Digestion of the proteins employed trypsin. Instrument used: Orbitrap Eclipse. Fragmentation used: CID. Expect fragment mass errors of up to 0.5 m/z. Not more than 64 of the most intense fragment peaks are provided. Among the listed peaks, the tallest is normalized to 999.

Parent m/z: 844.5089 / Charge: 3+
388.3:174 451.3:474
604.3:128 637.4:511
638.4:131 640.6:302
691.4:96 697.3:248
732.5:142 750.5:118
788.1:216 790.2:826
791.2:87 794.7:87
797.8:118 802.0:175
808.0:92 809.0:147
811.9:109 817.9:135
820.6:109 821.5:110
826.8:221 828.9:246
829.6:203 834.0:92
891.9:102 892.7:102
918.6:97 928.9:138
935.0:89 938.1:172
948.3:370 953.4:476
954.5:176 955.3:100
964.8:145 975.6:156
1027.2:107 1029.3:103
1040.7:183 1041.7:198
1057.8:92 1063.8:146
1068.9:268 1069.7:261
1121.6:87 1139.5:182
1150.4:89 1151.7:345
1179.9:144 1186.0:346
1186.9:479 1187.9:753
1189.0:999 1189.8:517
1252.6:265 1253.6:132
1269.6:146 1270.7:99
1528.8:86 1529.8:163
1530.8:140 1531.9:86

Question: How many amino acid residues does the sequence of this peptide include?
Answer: 14 amino acid residues.

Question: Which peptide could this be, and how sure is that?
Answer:
1. [TMTpro]-GIESFDSVLK[TMTpro]PLWK[TMTpro]: 99%

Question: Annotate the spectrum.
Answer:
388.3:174[unknown] 451.3:474[y1]
604.3:128[b3] 637.4:511[y2]
638.4:131[y2 M+1] 640.6:302[y5 2+]
691.4:96[b4] 697.3:248[unknown]
732.5:142[unknown] 750.5:118[y3]
788.1:216[unknown] 790.2:826[y8 2+]
791.2:87[unknown] 794.7:87[unknown]
797.8:118[unknown] 802.0:175[unknown]
808.0:92[unknown] 809.0:147[unknown]
811.9:109[unknown] 817.9:135[unknown]
820.6:109[unknown] 821.5:110[unknown]
826.8:221[unknown] 828.9:246[unknown]
829.6:203[unknown] 834.0:92[b10-H2O 2+]
891.9:102[unknown] 892.7:102[unknown]
918.6:97[unknown] 928.9:138[unknown]
935.0:89[unknown] 938.1:172[unknown]
948.3:370[b12 2+] 953.4:476[b6]
954.5:176[b6 M+1] 955.3:100[unknown]
964.8:145[y11 2+] 975.6:156[unknown]
1027.2:107[unknown] 1029.3:103[y12 2+]
1040.7:183[unknown] 1041.7:198[unknown]
1057.8:92[unknown] 1063.8:146[unknown]
1068.9:268[unknown] 1069.7:261[unknown]
1121.6:87[unknown] 1139.5:182[b8]
1150.4:89[unknown] 1151.7:345[unknown]
1179.9:144[unknown] 1186.0:346[unknown]
1186.9:479[unknown] 1187.9:753[unknown]
1189.0:999[unknown] 1189.8:517[unknown]
1252.6:265[b9] 1253.6:132[b9 M+1]
1269.6:146[unknown] 1270.7:99[unknown]
1528.8:86[unknown] 1529.8:163[unknown]
1530.8:140[unknown] 1531.9:86[unknown]

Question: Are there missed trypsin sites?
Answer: Missed sites: 0.

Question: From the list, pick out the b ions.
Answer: b3, b4, b6, b8, b9 and b12.

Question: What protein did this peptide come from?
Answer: Splicing factor 3B subunit 1 (SF3B1, O75533), residues 720 to 733.

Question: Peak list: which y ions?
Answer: y1, y2, y3, y5, y8, y11 and y12.